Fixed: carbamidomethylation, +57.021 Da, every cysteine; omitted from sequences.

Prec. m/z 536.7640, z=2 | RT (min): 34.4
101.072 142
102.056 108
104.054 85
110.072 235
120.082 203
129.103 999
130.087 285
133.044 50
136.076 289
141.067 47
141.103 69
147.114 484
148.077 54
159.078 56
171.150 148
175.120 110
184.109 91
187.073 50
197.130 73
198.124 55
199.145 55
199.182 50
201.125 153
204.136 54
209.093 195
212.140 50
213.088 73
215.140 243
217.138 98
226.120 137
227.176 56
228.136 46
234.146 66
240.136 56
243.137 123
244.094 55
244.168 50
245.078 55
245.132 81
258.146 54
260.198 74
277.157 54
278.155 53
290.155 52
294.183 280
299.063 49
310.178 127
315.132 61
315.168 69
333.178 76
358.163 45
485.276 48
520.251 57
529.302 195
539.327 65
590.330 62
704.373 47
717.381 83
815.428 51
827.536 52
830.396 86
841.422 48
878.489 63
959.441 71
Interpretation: IEADDPVEGK, 0.99
PTMs: none | Chemical formula: C45H73N11O19 | Protein's organism: Candida albicans | Neutral mass: 1071.513 Da
Marked peaks:
| m/z | ion |
|---|---|
| 147.114 | y(1) |
| 204.136 | y(2) |
| 333.178 | y(3) |
| 529.302 | y(5) |
| 830.396 | y(8) |
| 959.441 | y(9) |
| 243.137 | b(2) |
| 129.103 | y(1)-H2O |
| 130.087 | y(1)-NH3 |
| 315.168 | y(3)-H2O |
| 215.140 | a(2) |
| 102.056 | imm(E) |

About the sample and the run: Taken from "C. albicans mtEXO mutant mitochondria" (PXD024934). The material is from Candida albicans. The study examines how loss of the main mitochondrial RNA-degrading complex (mtEXO) changes the mitochondrial proteome of Candida albicans. Proteins from mitochondria isolated from mutant and control strains were compared by LC-MS/MS. Recorded for this sample: material: isolated mitochondria; extract: FASP trypsin digest. The protease used was trypsin. Spectra from LTQ Orbitrap Elite, fragmentation method HCD.